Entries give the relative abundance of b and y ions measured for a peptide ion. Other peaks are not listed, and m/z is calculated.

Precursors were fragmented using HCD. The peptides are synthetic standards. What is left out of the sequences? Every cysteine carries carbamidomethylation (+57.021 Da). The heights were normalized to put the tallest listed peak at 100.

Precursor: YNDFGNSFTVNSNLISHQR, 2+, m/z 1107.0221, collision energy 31
  m/z 175.12 | y 21 | ion y1
  m/z 278.11 | y 18 | ion b2
  m/z 303.18 | y 28 | ion y2
  m/z 393.14 | y 49 | ion b3
  m/z 440.24 | y 27 | ion y3
  m/z 527.27 | y 100 | ion y4
  m/z 540.21 | y 5 | ion b4
  m/z 597.23 | y 7 | ion b5
  m/z 640.35 | y 30 | ion y5
  m/z 708.37 | y 3 | ion y12++
  m/z 711.27 | y 7 | ion b6
  m/z 751.89 | y 3 | ion y13++
  m/z 753.44 | y 16 | ion y6
  m/z 798.31 | y 5 | ion b7
  m/z 837.42 | y 5 | ion y15++
  m/z 867.48 | y 15 | ion y7
  m/z 910.96 | y 10 | ion y16++
  m/z 945.37 | y 3 | ion b8
  m/z 954.51 | y 34 | ion y8
  m/z 968.47 | y 7 | ion y17++
  m/z 1025.49 | y 2 | ion y18++
  m/z 1068.55 | y 88 | ion y9
  m/z 1167.62 | y 42 | ion y10
  m/z 1268.67 | y 62 | ion y11
  m/z 1415.74 | y 27 | ion y12
  m/z 1502.77 | y 25 | ion y13
  m/z 1616.81 | y 9 | ion y14
  m/z 1673.84 | y 21 | ion y15

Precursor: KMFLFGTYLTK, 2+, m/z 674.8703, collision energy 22
  m/z 147.11 | y 31 | ion y1
  m/z 248.16 | y 47 | ion y2
  m/z 260.14 | y 56 | ion b2
  m/z 361.24 | y 11 | ion y3
  m/z 407.21 | y 29 | ion b3
  m/z 520.30 | y 49 | ion b4
  m/z 524.31 | y 11 | ion y4
  m/z 545.30 | y 2 | ion y9++
  m/z 601.82 | y 9 | ion b10++
  m/z 610.82 | y 11 | ion y10++
  m/z 625.36 | y 9 | ion y5
  m/z 667.36 | y 49 | ion b5
  m/z 682.38 | y 64 | ion y6
  m/z 724.39 | y 4 | ion b6
  m/z 825.43 | y 7 | ion b7
  m/z 829.45 | y 71 | ion y7
  m/z 942.53 | y 38 | ion y8
  m/z 988.50 | y 7 | ion b8
  m/z 1089.60 | y 100 | ion y9
  m/z 1101.58 | y 20 | ion b9
  m/z 1202.63 | y 20 | ion b10
  m/z 1220.64 | y 96 | ion y10

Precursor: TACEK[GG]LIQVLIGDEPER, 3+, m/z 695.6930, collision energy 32
  m/z 173.09 | y 9 | ion b2
  m/z 175.12 | y 7 | ion y1
  m/z 333.12 | y 2 | ion b3
  m/z 401.21 | y 20 | ion y3
  m/z 408.20 | y 3 | ion y7++
  m/z 409.20 | y 2 | ion b6++
  m/z 462.17 | y 4 | ion b4
  m/z 465.74 | y 3 | ion b7++
  m/z 529.77 | y 11 | ion b8++
  m/z 530.26 | y 42 | ion y4
  m/z 579.30 | y 10 | ion b9++
  m/z 645.28 | y 17 | ion y5
  m/z 702.31 | y 100 | ion y6
  m/z 704.30 | y 8 | ion b5
  m/z 812.46 | y 1 | ion y13++
  m/z 815.39 | y 83 | ion y7
  m/z 817.39 | y 20 | ion b6
  m/z 928.47 | y 44 | ion y8
  m/z 930.47 | y 14 | ion b7
  m/z 1027.54 | y 22 | ion y9
  m/z 1058.53 | y 10 | ion b8
  m/z 1155.60 | y 8 | ion y10
  m/z 1157.60 | y 11 | ion b9
  m/z 1268.68 | y 3 | ion y11
  m/z 1270.68 | y 5 | ion b10
  m/z 1381.77 | y 2 | ion y12

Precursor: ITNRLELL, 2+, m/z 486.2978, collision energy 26
  m/z 132.10 | y 43 | ion y1
  m/z 215.14 | y 13 | ion b2
  m/z 245.19 | y 36 | ion y2
  m/z 364.21 | y 15 | ion b6++
  m/z 420.75 | y 6 | ion b7++
  m/z 598.37 | y 7 | ion b5
  m/z 727.41 | y 100 | ion b6
  m/z 757.46 | y 29 | ion y6
  m/z 840.49 | y 53 | ion b7
  m/z 858.50 | y 45 | ion y7

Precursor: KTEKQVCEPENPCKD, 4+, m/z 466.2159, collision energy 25
  m/z 134.04 | y 2 | ion y1
  m/z 260.12 | y 100 | ion y4++
  m/z 262.14 | y 7 | ion y2
  m/z 317.14 | y 10 | ion y5++
  m/z 335.17 | y 2 | ion b8+++
  m/z 357.71 | y 4 | ion b6++
  m/z 359.19 | y 3 | ion b3
  m/z 367.52 | y 1 | ion b9+++
  m/z 410.53 | y 7 | ion b10+++
  m/z 422.17 | y 17 | ion y3
  m/z 430.18 | y 1 | ion y7++
  m/z 437.73 | y 7 | ion b7++
  m/z 448.55 | y 2 | ion b11+++
  m/z 487.29 | y 1 | ion b4
  m/z 502.25 | y 75 | ion b8++
  m/z 519.22 | y 98 | ion y4
  m/z 550.77 | y 41 | ion b9++
  m/z 615.30 | y 89 | ion b10++
  m/z 633.27 | y 18 | ion y5
  m/z 672.32 | y 30 | ion b11++
  m/z 714.41 | y 2 | ion b6
  m/z 874.45 | y 1 | ion b7
  m/z 1003.49 | y 6 | ion b8

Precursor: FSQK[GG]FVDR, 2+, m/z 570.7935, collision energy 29
  m/z 175.12 | y 33 | ion y1
  m/z 235.11 | y 17 | ion b2
  m/z 290.15 | y 32 | ion y2
  m/z 363.17 | y 4 | ion b3
  m/z 389.21 | y 31 | ion y3
  m/z 389.71 | y 6 | ion y5++
  m/z 453.74 | y 21 | ion y6++
  m/z 497.26 | y 53 | ion y7++
  m/z 536.28 | y 100 | ion y4
  m/z 605.30 | y 12 | ion b4
  m/z 752.37 | y 4 | ion b5
  m/z 778.42 | y 76 | ion y5
  m/z 851.44 | y 4 | ion b6
  m/z 906.48 | y 44 | ion y6
  m/z 993.51 | y 34 | ion y7

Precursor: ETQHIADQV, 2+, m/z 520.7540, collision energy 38
  m/z 118.09 | y 62 | ion y1
  m/z 231.10 | y 4 | ion b2
  m/z 246.14 | y 4 | ion y2
  m/z 359.16 | y 8 | ion b3
  m/z 496.22 | y 100 | ion b4
  m/z 609.30 | y 54 | ion b5
  m/z 680.34 | y 21 | ion b6
  m/z 795.36 | y 44 | ion b7
  m/z 923.42 | y 6 | ion b8

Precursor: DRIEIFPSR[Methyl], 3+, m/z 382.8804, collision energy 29
  m/z 187.11 | y 15 | ion y3++
  m/z 189.13 | y 20 | ion y1
  m/z 260.65 | y 2 | ion y4++
  m/z 272.14 | y 5 | ion b2
  m/z 276.17 | y 11 | ion y2
  m/z 373.22 | y 100 | ion y3
  m/z 385.22 | y 5 | ion b3
  m/z 514.26 | y 85 | ion b4
  m/z 520.29 | y 12 | ion y4
  m/z 627.35 | y 57 | ion b5
  m/z 633.37 | y 2 | ion y5
  m/z 774.41 | y 3 | ion b6

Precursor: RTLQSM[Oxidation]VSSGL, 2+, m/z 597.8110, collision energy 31
  m/z 132.10 | y 61 | ion y1
  m/z 189.12 | y 100 | ion y2
  m/z 276.16 | y 43 | ion y3
  m/z 363.19 | y 26 | ion y4
  m/z 367.19 | y 25 | ion b6++
  m/z 371.24 | y 11 | ion b3
  m/z 416.72 | y 9 | ion b7++
  m/z 460.24 | y 39 | ion b8++
  m/z 462.26 | y 9 | ion y5
  m/z 499.30 | y 43 | ion b4
  m/z 532.26 | y 14 | ion b10++
  m/z 586.33 | y 22 | ion b5
  m/z 733.37 | y 77 | ion b6
  m/z 832.43 | y 88 | ion b7
  m/z 919.47 | y 80 | ion b8
  m/z 1006.50 | y 49 | ion b9
  m/z 1063.52 | y 48 | ion b10

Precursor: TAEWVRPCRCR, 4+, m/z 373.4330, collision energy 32
  m/z 173.09 | y 49 | ion b2
  m/z 175.12 | y 24 | ion y1
  m/z 246.13 | y 4 | ion y3++
  m/z 326.14 | y 2 | ion y4++
  m/z 335.15 | y 3 | ion y2
  m/z 335.17 | y 4 | ion y7+++
  m/z 374.67 | y 36 | ion y5++
  m/z 397.20 | y 55 | ion y8+++
  m/z 440.21 | y 68 | ion y9+++
  m/z 452.72 | y 5 | ion y6++
  m/z 463.89 | y 100 | ion y10+++
  m/z 502.26 | y 17 | ion y7++
  m/z 587.28 | y 43 | ion b5
  m/z 595.30 | y 34 | ion y8++
  m/z 659.82 | y 8 | ion y9++
  m/z 748.33 | y 4 | ion y5

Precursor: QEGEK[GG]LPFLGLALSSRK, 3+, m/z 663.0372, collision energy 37
  m/z 147.11 | y 7 | ion y1
  m/z 258.11 | y 6 | ion b2
  m/z 295.68 | y 3 | ion y5++
  m/z 303.21 | y 2 | ion y2
  m/z 315.13 | y 2 | ion b3
  m/z 331.20 | y 3 | ion y6++
  m/z 387.75 | y 3 | ion y7++
  m/z 390.25 | y 7 | ion y3
  m/z 416.26 | y 3 | ion y8++
  m/z 444.17 | y 4 | ion b4
  m/z 472.80 | y 3 | ion y9++
  m/z 477.28 | y 41 | ion y4
  m/z 546.33 | y 1 | ion y10++
  m/z 590.36 | y 50 | ion y5
  m/z 594.86 | y 10 | ion y11++
  m/z 651.40 | y 3 | ion y12++
  m/z 661.40 | y 76 | ion y6
  m/z 774.48 | y 21 | ion y7
  m/z 799.39 | y 3 | ion b6
  m/z 831.50 | y 100 | ion y8
  m/z 944.59 | y 36 | ion y9
  m/z 1043.52 | y 2 | ion b8
  m/z 1091.66 | y 11 | ion y10
  m/z 1188.71 | y 26 | ion y11
  m/z 1301.79 | y 4 | ion y12

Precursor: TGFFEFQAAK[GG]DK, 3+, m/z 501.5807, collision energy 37
  m/z 147.11 | y 9 | ion y1
  m/z 159.08 | y 20 | ion b2
  m/z 262.14 | y 29 | ion y2
  m/z 288.16 | y 1 | ion y4++
  m/z 306.14 | y 46 | ion b3
  m/z 453.21 | y 13 | ion b4
  m/z 504.28 | y 60 | ion y3
  m/z 575.31 | y 71 | ion y4
  m/z 582.26 | y 28 | ion b5
  m/z 646.35 | y 100 | ion y5
  m/z 701.34 | y 5 | ion y11++
  m/z 729.32 | y 5 | ion b6
  m/z 774.41 | y 10 | ion y6
  m/z 921.48 | y 13 | ion y7
  m/z 1050.52 | y 5 | ion y8
  m/z 1197.59 | y 2 | ion y9